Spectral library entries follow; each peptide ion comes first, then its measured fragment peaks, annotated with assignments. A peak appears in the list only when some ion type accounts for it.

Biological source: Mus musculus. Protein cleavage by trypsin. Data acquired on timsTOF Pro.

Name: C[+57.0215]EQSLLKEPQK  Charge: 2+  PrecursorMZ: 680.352
m/z 290.0820 intensidad 2 b2,
m/z 372.2240 intensidad 3 y3,
m/z 418.1390 intensidad 2 b3,
m/z 501.2670 intensidad 3 y4,
m/z 505.1720 intensidad 2 b4,
m/z 600.2430 intensidad 2 b5-H2O,
m/z 618.2590 intensidad 2 b5,
m/z 629.3610 intensidad 4 y5,
m/z 713.3330 intensidad 1 b6-H2O,
m/z 731.3340 intensidad 2 b6,
m/z 742.4440 intensidad 7 y6,
m/z 855.5290 intensidad 3 y7,
m/z 942.5630 intensidad 6 y8,
m/z 988.4760 intensidad 5 b8,
m/z 1052.6060 intensidad 2 y9-H2O,
m/z 1053.5900 intensidad 1 y9-NH3,
m/z 1070.6219 intensidad 7 y9,
m/z 1199.6580 intensidad 1 y10,
m/z 1359.6940 intensidad 100 p
Conf.: 99%

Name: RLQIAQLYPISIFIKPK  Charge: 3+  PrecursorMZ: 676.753
m/z 298.1760 intensidad 4 int(PIS),
m/z 348.1900 intensidad 7 int(SIF),
m/z 372.2610 intensidad 8 y3,
m/z 381.2220 intensidad 3 b3-NH3,
m/z 398.2490 intensidad 5 b3,
m/z 483.3430 intensidad 4 a4,
m/z 485.3430 intensidad 7 y4,
m/z 511.3340 intensidad 16 b4,
m/z 554.3740 intensidad 6 a5,
m/z 558.3260 intensidad 19 int(PISIF),
m/z 582.3700 intensidad 27 b5,
m/z 603.3670 intensidad 8 y10^2,
m/z 632.4100 intensidad 19 y5,
m/z 671.4140 intensidad 13 int(PISIFI),
m/z 682.4380 intensidad 7 a6,
m/z 693.4050 intensidad 3 b6-NH3,
m/z 710.4300 intensidad 100 b6,
m/z 745.4940 intensidad 15 y6,
m/z 795.5190 intensidad 27 a7,
m/z 823.5120 intensidad 97 b7,
m/z 832.5280 intensidad 50 y7,
m/z 945.6130 intensidad 19 y8,
m/z 958.5860 intensidad 17 a8,
m/z 986.5790 intensidad 63 b8,
m/z 1042.6660 intensidad 97 y9,
m/z 1205.7120 intensidad 3 y10
Conf.: 99%

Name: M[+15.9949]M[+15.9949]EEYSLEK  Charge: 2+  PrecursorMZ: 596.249
m/z 258.1460 intensidad 2 y2-H2O,
m/z 276.1560 intensidad 2 y2,
m/z 360.1210 intensidad 2 b3-CH4SO,
m/z 389.2360 intensidad 2 y3,
m/z 424.1210 intensidad 3 b3,
m/z 476.2720 intensidad 7 y4,
m/z 522.7260 intensidad 3 y8^2,
m/z 525.1670 intensidad 1 a4,
m/z 553.1700 intensidad 4 b4,
m/z 587.2430 intensidad 2 p-H2O^2,
m/z 621.3300 intensidad 2 y5-H2O,
m/z 639.3340 intensidad 16 y5,
m/z 716.2330 intensidad 4 b5,
m/z 750.3700 intensidad 3 y6-H2O,
m/z 768.3790 intensidad 21 y6,
m/z 803.2520 intensidad 3 b6,
m/z 879.4100 intensidad 6 y7-H2O,
m/z 897.4210 intensidad 30 y7,
m/z 898.3300 intensidad 2 b7-H2O,
m/z 1044.4500 intensidad 4 y8,
m/z 1191.4930 intensidad 100 p
Conf.: 99%

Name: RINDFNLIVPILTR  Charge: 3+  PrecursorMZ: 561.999
m/z 372.2300 intensidad 3 y3-NH3,
m/z 389.2540 intensidad 8 y3,
m/z 499.2640 intensidad 9 b4,
m/z 502.3350 intensidad 7 y4,
m/z 582.3600 intensidad 4 y5-NH3,
m/z 599.3880 intensidad 100 y5,
m/z 646.3350 intensidad 17 b5,
m/z 698.4550 intensidad 57 y6,
m/z 743.3500 intensidad 3 b6-NH3,
m/z 760.3750 intensidad 66 b6,
m/z 811.5380 intensidad 19 y7,
m/z 845.4640 intensidad 17 a7,
m/z 856.4230 intensidad 3 b7-NH3,
m/z 873.4560 intensidad 54 b7,
m/z 924.6260 intensidad 5 y8,
m/z 958.5450 intensidad 11 a8,
m/z 986.5410 intensidad 15 b8,
m/z 1085.6169 intensidad 5 b9
Conf.: 99%